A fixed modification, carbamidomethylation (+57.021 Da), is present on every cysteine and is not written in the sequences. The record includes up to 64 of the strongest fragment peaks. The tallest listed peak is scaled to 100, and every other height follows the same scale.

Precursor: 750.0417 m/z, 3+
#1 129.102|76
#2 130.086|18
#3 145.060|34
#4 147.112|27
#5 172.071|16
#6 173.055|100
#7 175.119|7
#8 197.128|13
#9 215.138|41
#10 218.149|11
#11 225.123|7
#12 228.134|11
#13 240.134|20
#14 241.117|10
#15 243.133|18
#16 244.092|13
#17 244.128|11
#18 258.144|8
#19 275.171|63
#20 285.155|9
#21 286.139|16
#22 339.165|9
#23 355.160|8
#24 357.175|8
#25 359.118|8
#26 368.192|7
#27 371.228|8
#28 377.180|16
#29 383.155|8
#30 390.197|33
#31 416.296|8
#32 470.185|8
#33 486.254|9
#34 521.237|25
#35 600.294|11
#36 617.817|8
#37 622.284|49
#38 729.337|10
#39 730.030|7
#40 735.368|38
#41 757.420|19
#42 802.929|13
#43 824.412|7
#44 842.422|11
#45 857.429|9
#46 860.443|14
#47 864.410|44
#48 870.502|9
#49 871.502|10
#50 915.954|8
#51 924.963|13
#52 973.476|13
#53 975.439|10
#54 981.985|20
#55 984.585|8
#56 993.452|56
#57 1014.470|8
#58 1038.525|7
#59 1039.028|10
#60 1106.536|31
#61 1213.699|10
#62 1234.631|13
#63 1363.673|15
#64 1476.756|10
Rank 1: [Carbamyl]-ELNEDKLEKLEELTMDGAK
Confidence in the match: firm, 99%
PTMs: carbamylation on the N-terminus | Calculated monoisotopic mass: 2247.0940 Da | Error: +4.1 ppm | Intensity explained: 81% | Protein: Nucleolar protein 56 (NOP56, O00567) | Precursor neutral mass: 2247.103 Da | Residues whose order the peaks leave open: none
Fragment matches: 129.10 y1-H2O+; 130.09 y1-NH3+; 145.06 a1+; 147.11 y1+; 173.06 b1+; 197.13 int(LT-H2O); 215.14 int(LT); 218.15 y2+; 225.12 int(LE-H2O); 228.13 int(LN); 243.13 int(LE); 244.09 int(NE); 244.13 int(DK); 258.14 a2+; 275.17 y3+; 286.14 b2+; 339.17 int(LNE-H2O); 357.18 int(LNE); 359.12 int(NED); 371.23 int(KLE); 383.16 b3-NH3+; 390.20 y4+; 486.25 int(EDKL); 521.24 y5+; 617.82 y11++; 622.28 y6+; 735.37 y7+; 802.93 y14++; 860.44 y15++; 864.41 y8+; 915.95 y16-H2O++; 924.96 y16++; 973.48 y17-NH3++; 975.44 y9-H2O+; 981.99 y17++; 993.45 y9+; 1014.47 b8+; 1038.53 y18++; 1039.03 y18++ isotope; 1106.54 y10+; 1234.63 y11+; 1363.67 y12+; 1476.76 y13+

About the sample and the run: Species: Homo sapiens. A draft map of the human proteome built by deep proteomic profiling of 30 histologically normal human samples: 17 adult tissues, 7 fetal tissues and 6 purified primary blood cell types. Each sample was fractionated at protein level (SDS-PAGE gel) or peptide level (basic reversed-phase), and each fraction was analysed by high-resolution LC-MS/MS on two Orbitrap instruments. The sample: clinical group: histologically normal; time: fetal; material: testis; extract: basic reversed-phase peptide fractionation; method: basic reversed-phase fractionation, LTQ Orbitrap Elite; fraction: 28. The digestion used trypsin. The technique used to fragment the peptides was HCD.